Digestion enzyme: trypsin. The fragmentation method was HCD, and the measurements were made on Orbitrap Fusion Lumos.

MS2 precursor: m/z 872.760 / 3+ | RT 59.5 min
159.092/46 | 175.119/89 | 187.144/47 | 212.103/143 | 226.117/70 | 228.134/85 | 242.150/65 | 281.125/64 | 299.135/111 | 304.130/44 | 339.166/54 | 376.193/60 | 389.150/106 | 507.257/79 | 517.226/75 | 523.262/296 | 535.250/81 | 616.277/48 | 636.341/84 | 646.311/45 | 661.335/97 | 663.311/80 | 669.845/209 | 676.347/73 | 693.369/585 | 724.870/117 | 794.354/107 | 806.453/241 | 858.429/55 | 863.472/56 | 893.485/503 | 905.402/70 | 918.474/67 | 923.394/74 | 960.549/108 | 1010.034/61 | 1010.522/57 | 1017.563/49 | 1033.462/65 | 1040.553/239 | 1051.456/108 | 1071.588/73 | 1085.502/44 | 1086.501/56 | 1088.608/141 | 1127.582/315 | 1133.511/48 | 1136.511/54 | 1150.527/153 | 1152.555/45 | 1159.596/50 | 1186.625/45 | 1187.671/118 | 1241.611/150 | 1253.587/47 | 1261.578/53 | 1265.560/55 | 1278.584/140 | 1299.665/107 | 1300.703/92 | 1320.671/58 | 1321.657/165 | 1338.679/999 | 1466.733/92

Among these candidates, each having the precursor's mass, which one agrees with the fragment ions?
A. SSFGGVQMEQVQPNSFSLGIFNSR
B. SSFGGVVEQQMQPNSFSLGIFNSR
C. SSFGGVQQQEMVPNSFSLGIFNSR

Option A, SSFGGVQMEQVQPNSFSLGIFNSR. Matched b and y ions stand at 20 for A, 16 for B and 15 for C.

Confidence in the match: 99%
Ion assignments: 1338.679 = y12, 693.369 = y6, 893.485 = y8, 1127.582 = y10, 523.262 = y4, 806.453 = y7, 1040.553 = y9, 669.845 = y12^2, 1321.657 = y12-NH3, 1150.527 = b11, 1241.611 = y11, 212.103 = int. PN, 1278.584 = b12, 724.870 = y13-H2O^2, 299.135 = int. PNS, 1051.456 = b10, 794.354 = b8, 389.150 = int. QME, 661.335 = y12-NH3^2, 1466.733 = y13, 175.119 = y1, 228.134 = int. VQ, 636.341 = y5, 535.250 = b6, 663.311 = b7, 507.257 = a6, 923.394 = b9, 676.347 = y6-NH3, 226.117 = int. QP, 281.125 = int. PNS-H2O, 376.193 = y3, 1320.671 = y12-H2O, 1133.511 = b11-NH3, 304.130 = b3-H2O